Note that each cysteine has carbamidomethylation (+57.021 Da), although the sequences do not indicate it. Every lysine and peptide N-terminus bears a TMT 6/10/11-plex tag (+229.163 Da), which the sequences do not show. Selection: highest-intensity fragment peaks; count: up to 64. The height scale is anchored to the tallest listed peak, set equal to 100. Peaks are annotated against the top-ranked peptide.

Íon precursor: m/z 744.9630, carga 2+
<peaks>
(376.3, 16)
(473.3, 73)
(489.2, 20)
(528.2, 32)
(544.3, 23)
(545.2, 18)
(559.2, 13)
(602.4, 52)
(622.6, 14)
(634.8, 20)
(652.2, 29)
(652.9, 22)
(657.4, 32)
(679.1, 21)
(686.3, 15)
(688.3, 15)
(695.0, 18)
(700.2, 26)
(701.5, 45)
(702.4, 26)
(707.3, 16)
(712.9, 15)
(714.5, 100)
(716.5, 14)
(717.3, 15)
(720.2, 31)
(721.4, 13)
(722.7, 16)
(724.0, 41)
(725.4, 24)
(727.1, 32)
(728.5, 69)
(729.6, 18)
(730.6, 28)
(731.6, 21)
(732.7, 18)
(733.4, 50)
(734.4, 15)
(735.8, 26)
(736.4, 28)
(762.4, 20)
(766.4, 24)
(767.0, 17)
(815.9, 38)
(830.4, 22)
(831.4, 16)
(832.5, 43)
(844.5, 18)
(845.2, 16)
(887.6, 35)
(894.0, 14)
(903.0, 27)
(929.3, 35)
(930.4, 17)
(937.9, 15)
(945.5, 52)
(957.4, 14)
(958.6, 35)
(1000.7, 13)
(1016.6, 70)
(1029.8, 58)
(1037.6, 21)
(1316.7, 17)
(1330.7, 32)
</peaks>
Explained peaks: {"y1": 376.3, "y2": 473.3, "b2": 489.2, "y3": 544.3, "b3": 602.4, "y4": 657.4, "b4": 733.4, "b4 isotope": 734.4, "b5": 832.5, "y6": 887.6, "b6": 945.5, "y7": 1000.7, "b7": 1016.6}
First choice: QMIMVLAPK - 99%
Elemental formula: C62[13C]8H123N13[15N]2O15S2
Precursor error: +9.5 ppm
Share of listed intensity explained: 28%
Backbone bonds with an ion: 7 of 8
Species: Escherichia coli
Residues the ladder does not order: Q1-M2

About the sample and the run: The biological source of the sample is Escherichia coli. Conditions of this sample: strain: DH5-alpha; material: cell lysate digest; medium: LB broth. Peptides were generated by digestion with trypsin. The measurements used Orbitrap Fusion as the mass spectrometer and CID for fragmentation. Expect fragment mass errors of up to 0.5 m/z.